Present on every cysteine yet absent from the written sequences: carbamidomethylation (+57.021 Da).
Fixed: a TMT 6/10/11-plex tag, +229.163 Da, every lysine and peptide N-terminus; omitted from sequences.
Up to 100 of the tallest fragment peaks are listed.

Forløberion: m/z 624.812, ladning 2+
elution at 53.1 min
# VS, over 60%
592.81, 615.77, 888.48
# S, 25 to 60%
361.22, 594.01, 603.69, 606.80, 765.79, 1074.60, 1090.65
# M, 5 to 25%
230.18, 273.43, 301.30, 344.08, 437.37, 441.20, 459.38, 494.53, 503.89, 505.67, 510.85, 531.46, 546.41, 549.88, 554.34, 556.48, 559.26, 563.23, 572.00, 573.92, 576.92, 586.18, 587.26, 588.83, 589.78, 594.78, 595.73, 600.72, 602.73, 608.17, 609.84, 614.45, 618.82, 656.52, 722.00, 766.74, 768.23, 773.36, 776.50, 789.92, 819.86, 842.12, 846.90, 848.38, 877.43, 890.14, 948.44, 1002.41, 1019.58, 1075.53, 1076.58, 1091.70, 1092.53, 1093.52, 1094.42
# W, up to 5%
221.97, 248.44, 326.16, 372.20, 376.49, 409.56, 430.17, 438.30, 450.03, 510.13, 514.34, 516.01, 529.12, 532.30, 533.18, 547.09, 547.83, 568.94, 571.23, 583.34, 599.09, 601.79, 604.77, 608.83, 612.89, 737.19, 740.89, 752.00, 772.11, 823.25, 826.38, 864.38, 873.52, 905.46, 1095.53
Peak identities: 301.30 = b1+, 361.22 = y3+, 372.20 = b2+, 459.38 = b3+, 587.26 = b4+, 615.77 = p-H2O++, 773.36 = b5+, 877.43 = y7+, 888.48 = b6+, 948.44 = y8+, 1074.60 = b8+, 1075.53 = b8+ 13C
Plausible peptides:
1. AASQWDADR, probability 99%
Modified residues: only the fixed ones
Elemental formula: C50[13C]4H82N15[15N]O18
Calculated mass: 1247.6098 Da
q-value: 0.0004
Source protein: Uncharacterized protein (PAPYR_11871, A0ABQ8U8E3)
Protein positions: 473-481
Organism: Paratrimastix pyriformis
Residues the ladder does not order: A7-D8

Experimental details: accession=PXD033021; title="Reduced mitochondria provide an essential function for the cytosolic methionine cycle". Sample species: Paratrimastix pyriformis. Conditions of this sample: material: cells; tmt channels: differential centrifugation subcellular fractions (LOPIT). The protein sample was treated with trypsin for digestion. Note that the data were acquired on Orbitrap Fusion with CID fragmentation. Fragment masses are of low resolution, good to about 0.5 m/z.